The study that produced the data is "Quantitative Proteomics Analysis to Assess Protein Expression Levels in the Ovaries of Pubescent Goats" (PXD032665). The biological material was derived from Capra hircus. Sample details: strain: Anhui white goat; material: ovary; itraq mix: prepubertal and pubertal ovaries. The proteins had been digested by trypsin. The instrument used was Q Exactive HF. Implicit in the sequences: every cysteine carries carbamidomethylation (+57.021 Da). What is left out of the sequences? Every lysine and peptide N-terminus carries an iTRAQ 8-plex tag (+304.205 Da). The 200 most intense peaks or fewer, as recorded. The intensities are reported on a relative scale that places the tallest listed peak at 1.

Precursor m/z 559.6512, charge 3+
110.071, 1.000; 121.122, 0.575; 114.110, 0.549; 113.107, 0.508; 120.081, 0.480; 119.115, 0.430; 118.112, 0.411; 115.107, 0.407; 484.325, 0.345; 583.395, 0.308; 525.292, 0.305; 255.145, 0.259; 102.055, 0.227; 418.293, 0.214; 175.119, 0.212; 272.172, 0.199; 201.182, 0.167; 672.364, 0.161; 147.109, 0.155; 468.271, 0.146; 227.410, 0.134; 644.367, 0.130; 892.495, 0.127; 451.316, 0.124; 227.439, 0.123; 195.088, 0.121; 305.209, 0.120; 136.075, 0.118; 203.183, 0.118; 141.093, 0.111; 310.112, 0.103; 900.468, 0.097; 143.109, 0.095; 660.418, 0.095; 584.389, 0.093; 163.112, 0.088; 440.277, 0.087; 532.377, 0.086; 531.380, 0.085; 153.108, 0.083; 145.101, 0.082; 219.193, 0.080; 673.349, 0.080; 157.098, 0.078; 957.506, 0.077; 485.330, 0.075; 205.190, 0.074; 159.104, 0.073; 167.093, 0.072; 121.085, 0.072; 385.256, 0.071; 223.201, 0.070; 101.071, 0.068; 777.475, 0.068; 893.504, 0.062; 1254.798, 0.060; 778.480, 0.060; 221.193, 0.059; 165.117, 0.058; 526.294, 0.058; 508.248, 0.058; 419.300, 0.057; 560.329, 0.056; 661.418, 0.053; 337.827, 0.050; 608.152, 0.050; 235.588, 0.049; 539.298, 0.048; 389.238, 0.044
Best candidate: YGFIDGHVVIPR (confidence 99%)
Modified residues: only the fixed ones
Theoretical neutral mass: 1675.9353 Da
Precursor mass error: -2.1 ppm
Bonds covered: 11 of 11
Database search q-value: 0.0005
Species: Capra hircus
Measured neutral mass: 1675.932 Da
Order taken from the database: none
What each peak is: 110.071: immonium H; 121.122: reporter; 114.110: reporter; 113.107: reporter; 119.115: reporter; 118.112: reporter; 115.107: reporter; 484.325: y4; 583.395: y5; 525.292: b2; 255.145: y2-NH3; 175.119: y1; 272.172: y2; 672.364: b3; 468.271: b1; 644.367: a3; 892.495: y8; 195.088: int GH; 136.075: immonium Y; 310.112: int DGH; 900.468: b5; 440.277: a1; 957.506: b6; 485.330: y4 iso1; 167.093: int GH-CO; 385.256: y3; 777.475: y7; 893.504: y8 iso1; 778.480: y7 iso1; 526.294: b2 iso1; 389.238: y7++